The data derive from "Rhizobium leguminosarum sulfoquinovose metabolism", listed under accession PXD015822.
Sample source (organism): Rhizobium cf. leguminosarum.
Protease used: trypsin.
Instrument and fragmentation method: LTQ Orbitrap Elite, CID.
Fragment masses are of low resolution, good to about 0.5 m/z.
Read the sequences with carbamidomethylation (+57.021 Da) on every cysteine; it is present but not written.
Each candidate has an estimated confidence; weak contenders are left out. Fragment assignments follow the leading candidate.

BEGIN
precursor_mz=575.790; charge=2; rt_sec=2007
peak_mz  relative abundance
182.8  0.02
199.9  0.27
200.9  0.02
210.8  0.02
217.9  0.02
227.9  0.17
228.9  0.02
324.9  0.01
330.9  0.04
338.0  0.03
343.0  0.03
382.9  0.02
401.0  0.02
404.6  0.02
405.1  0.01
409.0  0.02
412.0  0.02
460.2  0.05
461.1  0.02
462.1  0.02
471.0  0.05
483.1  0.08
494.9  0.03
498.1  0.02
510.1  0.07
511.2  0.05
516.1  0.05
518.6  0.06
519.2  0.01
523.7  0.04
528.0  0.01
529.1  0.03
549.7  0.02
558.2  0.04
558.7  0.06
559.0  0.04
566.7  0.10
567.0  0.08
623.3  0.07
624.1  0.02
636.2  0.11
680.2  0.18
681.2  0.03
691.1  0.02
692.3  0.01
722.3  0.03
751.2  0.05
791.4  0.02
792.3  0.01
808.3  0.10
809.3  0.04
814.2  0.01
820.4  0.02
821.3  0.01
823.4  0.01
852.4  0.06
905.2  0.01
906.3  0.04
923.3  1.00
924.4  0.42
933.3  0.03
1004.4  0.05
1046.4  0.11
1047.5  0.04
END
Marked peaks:
| m/z | ion |
|---|---|
| 217.9 | y2 +AK |
| 460.2 | y4 +EL |
| 623.3 | y5 +Y |
| 680.2 | y6 +G |
| 808.3 | y7 +Q |
| 923.3 | y8 +D |
| 462.1 | y8^2 |
| 518.6 | y9^2 +I |
| 227.9 | b2 +NI |
| 343.0 | b3 +D |
| 471.0 | b4 +Q |
| 933.3 | b8 |
| 1004.4 | b9 +A |
| 906.3 | y8-17 |
| 510.1 | b5-18 |
| 199.9 | a2 or y2-18 |
| 566.7 | precursor-18^2 |
| 461.1 | y4 13C |
| 624.1 | y5 13C |
| 681.2 | y6 13C |
| 809.3 | y7 13C |
| 924.4 | y8 13C |
Possible sequences:
  NIDQGYELAK - very strong
Theoretical neutral mass: 1149.5666 Da
Matched intensity: 68%
Cleavages seen: 8 of 9
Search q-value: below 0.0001
Measured neutral mass: 1149.565 Da
Residues whose order the peaks leave open: E7-L8